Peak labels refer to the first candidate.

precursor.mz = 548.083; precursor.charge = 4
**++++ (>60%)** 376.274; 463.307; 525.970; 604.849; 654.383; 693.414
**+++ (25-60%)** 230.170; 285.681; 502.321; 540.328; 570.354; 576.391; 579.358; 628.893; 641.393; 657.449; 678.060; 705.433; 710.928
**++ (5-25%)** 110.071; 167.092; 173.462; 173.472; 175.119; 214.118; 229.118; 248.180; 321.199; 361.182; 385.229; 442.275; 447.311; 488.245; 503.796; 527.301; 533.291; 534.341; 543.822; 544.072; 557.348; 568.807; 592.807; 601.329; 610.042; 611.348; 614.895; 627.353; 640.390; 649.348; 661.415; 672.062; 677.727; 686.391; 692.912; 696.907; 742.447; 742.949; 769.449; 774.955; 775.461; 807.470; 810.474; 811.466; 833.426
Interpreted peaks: 376.274 -> y1 +K[TMT6plex], 463.307 -> y2 +S, 576.391 -> y3 +I, 705.433 -> y4 +E, 502.321 -> b5^2+, 579.358 -> b7^2+ +PG, 628.893 -> b8^2+ +V, 693.414 -> b9^2+ +E, 742.949 -> b10^2+ +V, 807.470 -> b11^2+ +E, 570.354 -> b7-H2O^2+, 543.822 -> prec-NH3^4+, 230.170 -> intact tag, 544.072 -> prec-NH3^4+ 13C
Interpretation: [TMT6plex]-K[TMT6plex]VVM[Oxidation]APGVEVEISK[TMT6plex] (confident, 99%)
PTMs: a TMT 6/10/11-plex tag on the N-terminus, a TMT 6/10/11-plex tag on K1, oxidation on M4 and a TMT 6/10/11-plex tag on K14; Molecular formula: C90[13C]12H176N19[15N]3O27S; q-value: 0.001; From protein: 60S ribosomal protein l9-like protein (CTHT_0009740, G0S0E5); Measured neutral mass: 2188.303 Da; Order not shown by the fragments: K1-A5, P6-G7

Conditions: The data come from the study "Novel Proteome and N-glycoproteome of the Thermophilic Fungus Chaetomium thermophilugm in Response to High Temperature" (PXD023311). organism=Thermochaetoides thermophila. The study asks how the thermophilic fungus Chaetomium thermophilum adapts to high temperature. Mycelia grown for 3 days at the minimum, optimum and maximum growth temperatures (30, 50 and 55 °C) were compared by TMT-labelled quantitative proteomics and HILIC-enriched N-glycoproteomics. Sample conditions: strain: CGMCC 3.17990; material: mycelium; medium: CCM medium; time: 3 days growth; temperature: 30, 50 and 55 °C mixed in one TMT set; fraction: 12. Digested with trypsin. Peptides were fragmented with HCD and the spectra were recorded on Q Exactive Plus.